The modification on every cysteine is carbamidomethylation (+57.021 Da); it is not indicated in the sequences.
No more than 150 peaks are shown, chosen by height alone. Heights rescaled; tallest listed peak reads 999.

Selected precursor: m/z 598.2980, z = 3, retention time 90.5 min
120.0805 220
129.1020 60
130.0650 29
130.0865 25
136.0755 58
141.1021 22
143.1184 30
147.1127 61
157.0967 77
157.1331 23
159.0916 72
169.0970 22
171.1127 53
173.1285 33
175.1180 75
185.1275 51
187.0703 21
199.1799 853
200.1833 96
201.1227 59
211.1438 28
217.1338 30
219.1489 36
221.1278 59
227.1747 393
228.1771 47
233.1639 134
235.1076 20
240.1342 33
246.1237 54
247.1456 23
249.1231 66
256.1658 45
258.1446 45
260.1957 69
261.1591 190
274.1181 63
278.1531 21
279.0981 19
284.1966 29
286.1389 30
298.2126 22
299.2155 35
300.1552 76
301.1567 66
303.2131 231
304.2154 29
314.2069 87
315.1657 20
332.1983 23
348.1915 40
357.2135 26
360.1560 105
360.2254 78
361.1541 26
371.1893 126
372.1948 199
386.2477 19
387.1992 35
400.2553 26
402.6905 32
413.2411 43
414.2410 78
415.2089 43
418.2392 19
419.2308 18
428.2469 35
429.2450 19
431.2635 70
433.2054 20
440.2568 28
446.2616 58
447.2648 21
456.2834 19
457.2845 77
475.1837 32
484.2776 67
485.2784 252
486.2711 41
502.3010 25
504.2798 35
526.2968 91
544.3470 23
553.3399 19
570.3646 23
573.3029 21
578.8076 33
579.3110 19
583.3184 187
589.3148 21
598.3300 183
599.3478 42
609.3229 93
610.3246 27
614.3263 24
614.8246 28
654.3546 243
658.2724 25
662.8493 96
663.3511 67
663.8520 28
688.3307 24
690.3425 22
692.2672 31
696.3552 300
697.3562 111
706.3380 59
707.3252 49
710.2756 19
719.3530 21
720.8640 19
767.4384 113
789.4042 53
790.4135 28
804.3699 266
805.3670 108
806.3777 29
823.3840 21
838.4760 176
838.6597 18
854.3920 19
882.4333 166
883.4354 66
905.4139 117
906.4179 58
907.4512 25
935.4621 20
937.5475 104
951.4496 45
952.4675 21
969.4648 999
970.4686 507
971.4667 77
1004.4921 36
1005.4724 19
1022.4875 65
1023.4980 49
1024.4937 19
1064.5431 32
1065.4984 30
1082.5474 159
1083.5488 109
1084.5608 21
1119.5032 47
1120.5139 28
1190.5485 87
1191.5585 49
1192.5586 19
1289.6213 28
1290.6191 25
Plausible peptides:
  VGVTFVADVTPYEHMK (confidence 90%)
Modified residues: none; Error: -8.0 ppm; Bond coverage: 13 of 15; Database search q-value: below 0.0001; Stretches of unproven order: V1-G2, Y12-E13
Ions assigned:
immonium F 120.0805
a2+ 129.1020
y1-NH3+ 130.0865
immonium Y 136.0755
y1+ 147.1127
b2+ 157.0967
b3+ 256.1658
y2+ 278.1531
b4+ 357.2135
y6++ 402.6905
y3+ 415.2089
b5-H2O+ 486.2711
b5+ 504.2798
y5+ 707.3252
b8+ 789.4042
b8+ 13C 790.4135
y6+ 804.3699
y6+ 13C 805.3670
y6+ 13C2 806.3777
y7+ 905.4139
y7+ 13C 906.4179
y8+ 1004.4921
y9+ 1119.5032
y9+ 13C 1120.5139
y10+ 1190.5485
y10+ 13C 1191.5585
y10+ 13C2 1192.5586
y11+ 1289.6213
y11+ 13C 1290.6191
Another precursor seems to contribute: ILSWSYGEIK, 2+, precursor 598.32. Ions: b2+ 227.1747, y2+ 260.1957, b3+ 314.2069, y4+ 446.2616, y5+ 609.3229, y6+ 696.3552, y7+ 882.4333, y8+ 969.4648, y9+ 1082.5474

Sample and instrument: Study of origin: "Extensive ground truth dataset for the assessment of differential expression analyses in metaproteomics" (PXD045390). The proteins had been digested by trypsin. Fragmentation by HCD; spectra measured on Orbitrap Exploris 480.